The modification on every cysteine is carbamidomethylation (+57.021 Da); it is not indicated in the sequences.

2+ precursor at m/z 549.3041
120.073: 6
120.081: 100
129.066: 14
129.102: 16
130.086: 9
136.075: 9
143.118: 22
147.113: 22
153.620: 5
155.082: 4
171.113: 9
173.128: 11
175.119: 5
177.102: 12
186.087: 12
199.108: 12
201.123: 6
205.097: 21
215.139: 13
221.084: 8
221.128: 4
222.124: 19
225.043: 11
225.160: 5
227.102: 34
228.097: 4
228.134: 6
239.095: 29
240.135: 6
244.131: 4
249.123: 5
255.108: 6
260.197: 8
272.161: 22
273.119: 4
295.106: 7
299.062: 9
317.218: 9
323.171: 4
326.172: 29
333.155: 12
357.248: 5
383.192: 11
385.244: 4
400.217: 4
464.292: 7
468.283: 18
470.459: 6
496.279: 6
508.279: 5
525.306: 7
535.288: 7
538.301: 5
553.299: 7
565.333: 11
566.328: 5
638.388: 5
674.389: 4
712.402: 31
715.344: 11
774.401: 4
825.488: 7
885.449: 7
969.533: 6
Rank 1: GAGSIFTFGIK
P(correct): 0.99
Modifications: none | Molecular formula: C52H80N12O14 | Share of listed intensity explained: 35% | Bonds covered: 8 of 10 | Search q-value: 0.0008 | Neutral mass: 1096.594 Da | Stretches of unproven order: G1-A2, T7-F8
Matched peaks: 120.08 F immonium | 712.40 y6 | 147.11 y1 | 129.10 y1-H2O | 129.07 b2 | 186.09 b3 | 565.33 y5 | 130.09 y1-NH3 | 317.22 y3 | 260.20 y2 | 825.49 y7 | 969.53 y9 | 255.11 b4-H2O | 273.12 b4

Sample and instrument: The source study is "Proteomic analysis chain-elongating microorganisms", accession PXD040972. Sample details: organism: Clostridium kluyveri-dominated enrichment culture; material: cell pellet; medium: mineral medium. Digestion protease: trypsin. Fragmentation: HCD; instrument: Q Exactive.